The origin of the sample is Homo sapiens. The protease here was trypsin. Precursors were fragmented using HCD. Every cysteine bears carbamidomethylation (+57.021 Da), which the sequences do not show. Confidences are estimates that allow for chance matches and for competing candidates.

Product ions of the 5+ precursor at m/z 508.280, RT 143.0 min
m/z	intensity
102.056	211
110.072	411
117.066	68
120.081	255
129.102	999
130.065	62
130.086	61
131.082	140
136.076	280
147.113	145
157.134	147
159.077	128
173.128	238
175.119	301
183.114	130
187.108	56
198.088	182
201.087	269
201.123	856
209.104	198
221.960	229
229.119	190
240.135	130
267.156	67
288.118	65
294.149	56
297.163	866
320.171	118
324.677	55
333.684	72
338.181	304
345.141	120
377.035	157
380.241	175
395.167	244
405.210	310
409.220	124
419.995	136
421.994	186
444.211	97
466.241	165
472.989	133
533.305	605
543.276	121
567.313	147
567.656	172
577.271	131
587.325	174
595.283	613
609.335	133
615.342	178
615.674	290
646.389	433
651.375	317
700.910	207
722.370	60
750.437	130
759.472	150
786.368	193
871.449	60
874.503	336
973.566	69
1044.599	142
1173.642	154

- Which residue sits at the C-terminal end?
  R, that is, arginine.

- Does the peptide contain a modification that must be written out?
  Modifications to report: none.

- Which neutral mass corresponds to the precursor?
  2536.364 Da, calculated as (m/z − 1.00728) × 5.

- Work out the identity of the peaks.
  y1 +R = 175.119; y3 +TE = 405.210; y4 +K = 533.305; y4++ = 267.156; y5 +L = 646.389; y6 +I = 759.472; y6++ = 380.241; y7 +D = 874.503; y8 +V = 973.566; y9 +A = 1044.599; y10 +E = 1173.642; y10++ = 587.325; y11++ +K = 651.375; y12++ +V = 700.910; y13++ +V = 750.437; y17+++ = 615.342; b2 +TV = 201.123; b3 +H = 338.181; b4 +A = 409.220; b5 +G = 466.241; b6 +E = 595.283; b2-H2O = 183.114; b3-H2O = 320.171; b6-H2O = 577.271; a2 = 173.128; int SA-CO = 131.082; int SA = 159.077; int AE = 201.087; int HA = 209.104; int EV = 229.119; int SAE = 288.118; int GSAE = 345.141; int HAGE = 395.167; immonium E = 102.056; immonium H = 110.072; y17+++ 13C = 615.674

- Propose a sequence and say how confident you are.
  TVHAGEVGSAEVVKEAVDILKTER
P(correct): 90%

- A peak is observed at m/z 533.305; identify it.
  The ion y4 accounts for m/z 533.305: the last 4 residues (KTER), charge 1+.

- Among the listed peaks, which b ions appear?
  b2, b3, b4, b5 and b6.